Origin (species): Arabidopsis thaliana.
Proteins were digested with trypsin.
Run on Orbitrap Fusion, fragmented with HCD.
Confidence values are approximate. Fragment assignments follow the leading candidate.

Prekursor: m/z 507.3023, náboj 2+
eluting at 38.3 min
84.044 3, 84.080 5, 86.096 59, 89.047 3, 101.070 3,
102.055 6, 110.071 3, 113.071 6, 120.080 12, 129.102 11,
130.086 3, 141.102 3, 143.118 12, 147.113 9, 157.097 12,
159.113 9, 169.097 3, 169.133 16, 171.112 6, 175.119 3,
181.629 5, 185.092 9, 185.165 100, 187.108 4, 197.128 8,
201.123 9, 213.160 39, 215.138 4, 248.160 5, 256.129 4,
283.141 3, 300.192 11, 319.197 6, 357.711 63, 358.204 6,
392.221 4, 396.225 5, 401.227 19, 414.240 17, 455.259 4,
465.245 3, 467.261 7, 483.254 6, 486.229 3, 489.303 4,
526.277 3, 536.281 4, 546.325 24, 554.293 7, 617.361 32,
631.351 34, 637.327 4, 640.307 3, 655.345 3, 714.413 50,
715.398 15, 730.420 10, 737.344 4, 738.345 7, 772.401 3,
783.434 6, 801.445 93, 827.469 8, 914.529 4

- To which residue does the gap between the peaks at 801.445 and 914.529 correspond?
  The match is leucine or isoleucine (L/I): gap 113.084, residue mass 113.084.

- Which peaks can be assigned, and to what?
  147.113: y1 +K | 248.160: y2 +T | 319.197: y3 +A | 489.303: y5 +GL | 546.325: y6 +G | 617.361: y7 +A | 714.413: y8 +P | 357.711: y8(2+) | 801.445: y9 +S | 401.227: y9(2+) | 914.529: y10 +I | 213.160: b2 +VI | 300.192: b3 +S | 129.102: y1-H2O | 130.086: y1-NH3 | 783.434: y9-H2O | 392.221: y9-H2O(2+) | 185.165: a2 | 141.102: int(PA-CO) | 143.118: int(GL-CO) | 157.097: int(SP-CO) | 169.097: int(PA) | 171.112: int(GL) | 185.092: int(SP) | 201.123: int(IS) | 256.129: int(SPA) | 283.141: int(PAGG) | 396.225: int(PAGGL) | 467.261: int(PAGGLA) | 84.080: immonium K-NH3 | 86.096: immonium L/I

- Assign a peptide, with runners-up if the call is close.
  VISPAGGLATK
Match confidence: secure